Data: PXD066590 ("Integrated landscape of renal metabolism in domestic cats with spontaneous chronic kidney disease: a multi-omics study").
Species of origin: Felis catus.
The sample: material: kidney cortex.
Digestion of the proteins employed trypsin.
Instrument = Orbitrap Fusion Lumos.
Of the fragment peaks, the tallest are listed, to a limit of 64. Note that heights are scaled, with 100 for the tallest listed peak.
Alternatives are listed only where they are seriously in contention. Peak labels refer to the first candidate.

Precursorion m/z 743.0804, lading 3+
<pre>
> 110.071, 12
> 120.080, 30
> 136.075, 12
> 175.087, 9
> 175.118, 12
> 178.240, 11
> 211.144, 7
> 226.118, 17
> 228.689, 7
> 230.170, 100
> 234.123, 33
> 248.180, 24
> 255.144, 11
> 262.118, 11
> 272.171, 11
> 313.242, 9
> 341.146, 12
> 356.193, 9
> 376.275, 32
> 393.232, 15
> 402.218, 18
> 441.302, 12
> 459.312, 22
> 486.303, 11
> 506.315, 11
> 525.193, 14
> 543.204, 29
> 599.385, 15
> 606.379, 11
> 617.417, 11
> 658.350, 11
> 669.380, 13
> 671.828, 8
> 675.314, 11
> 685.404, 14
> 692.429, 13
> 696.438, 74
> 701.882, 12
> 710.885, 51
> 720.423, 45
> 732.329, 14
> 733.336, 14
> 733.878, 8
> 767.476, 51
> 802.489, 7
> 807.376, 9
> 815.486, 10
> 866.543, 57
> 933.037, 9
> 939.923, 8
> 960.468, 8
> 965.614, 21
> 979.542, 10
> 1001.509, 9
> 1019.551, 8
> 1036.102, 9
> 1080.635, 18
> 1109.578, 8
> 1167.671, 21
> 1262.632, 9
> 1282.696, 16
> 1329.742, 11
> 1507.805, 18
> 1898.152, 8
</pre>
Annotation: y1 +R at 175.118, y2 +P at 272.171, y4 +IT at 486.303, y5 +L at 599.385, y6 +P at 696.438, y7 +A at 767.476, y8 +V at 866.543, y9 +V at 965.614, y10 +D at 1080.635, y11 +S at 1167.671, y12 +D at 1282.696, y14 +PQ at 1507.805, y15++ +K(tmt) at 933.037, b2 +NF at 262.118, b4 +TK(tmt) at 720.423, y2-NH3 at 255.144, y3-NH3 at 356.193, a2 at 234.123, a4 at 692.429, internal-PL at 211.144, internal-PQ at 226.118, internal-PQD at 341.146, internal-TK(tmt)-H2O at 441.302, internal-TK(tmt) at 459.312, internal-PQDSD at 543.204, internal-FTK(tmt) at 606.379, imm. F at 120.080, intact tag at 230.170
Potential peptides:
  NFTK(tmt)PQDSDVVAPLITPR (0.99)
PTMs: a TMT 6/10/11-plex tag on K4
Molecular formula: C97[13C]4H164N25[15N]O30
Monoisotopic mass: 2226.2211 Da
Precursor error: -0.8 ppm
Taxon: Felis catus